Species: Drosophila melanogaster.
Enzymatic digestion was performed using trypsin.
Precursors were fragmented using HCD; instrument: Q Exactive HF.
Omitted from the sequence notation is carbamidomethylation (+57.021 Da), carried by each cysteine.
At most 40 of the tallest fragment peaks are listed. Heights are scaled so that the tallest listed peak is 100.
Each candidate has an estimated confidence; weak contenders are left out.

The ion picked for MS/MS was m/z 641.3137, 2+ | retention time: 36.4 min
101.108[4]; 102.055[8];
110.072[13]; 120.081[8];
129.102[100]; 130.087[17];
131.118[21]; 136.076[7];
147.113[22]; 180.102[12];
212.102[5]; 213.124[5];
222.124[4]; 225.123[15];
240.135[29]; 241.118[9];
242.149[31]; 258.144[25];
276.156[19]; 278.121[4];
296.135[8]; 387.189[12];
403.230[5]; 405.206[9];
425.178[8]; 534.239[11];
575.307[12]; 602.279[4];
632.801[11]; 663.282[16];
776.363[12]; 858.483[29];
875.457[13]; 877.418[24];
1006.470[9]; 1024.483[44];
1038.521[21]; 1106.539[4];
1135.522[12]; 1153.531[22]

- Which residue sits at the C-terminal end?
  Lysine (K).

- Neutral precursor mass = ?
  The m/z less the proton mass (1.00728), all multiplied by 2, is 1280.613 Da.

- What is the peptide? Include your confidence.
  KEFTLEEEEK (99%)

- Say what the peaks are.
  {"a1": 101.108, "immonium E": 102.055, "immonium F": 120.081, "y1-H2O": 129.102, "y1-NH3": 130.087, "y1": 147.113, "b2-H2O": 240.135, "b2-NH3": 241.118, "b2": 258.144, "y2": 276.156, "y3-H2O": 387.189, "b3": 405.206, "y4": 534.239, "parent-NH3^2": 632.801, "y5": 663.282, "y6": 776.363, "b7": 877.418, "b8": 1006.470, "y8": 1024.483, "b9": 1135.522, "y9": 1153.531}

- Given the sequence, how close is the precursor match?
  Calculated m/z: 641.3141; error: -0.6 ppm.

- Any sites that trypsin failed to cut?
  The peptide has 1, after K1.